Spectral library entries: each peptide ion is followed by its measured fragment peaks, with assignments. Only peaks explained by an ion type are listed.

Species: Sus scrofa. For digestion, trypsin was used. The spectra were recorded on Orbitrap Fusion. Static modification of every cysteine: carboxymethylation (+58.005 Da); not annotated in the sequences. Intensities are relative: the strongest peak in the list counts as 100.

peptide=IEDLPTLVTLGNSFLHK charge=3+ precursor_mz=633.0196
215.139 61 a2
243.134 38 b2
284.172 17 y2
294.181 14 int. LPT-H2O
312.194 9 int. LPT
358.161 50 b3
411.260 9 int. PTLV
443.252 10 a4
458.253 7 y8++
471.250 6 b4
651.335 12 b6-H2O
669.346 12 b6
704.903 14 y13-H2O++
713.908 71 y13++
782.434 10 b7
802.423 87 y7
827.964 11 y15++
828.470 18 y15++ M+1
892.486 9 y16++
915.507 33 y8
964.531 7 b9-H2O
1016.553 100 y9
1115.623 46 y10
1228.705 12 y11
Match probability: 99%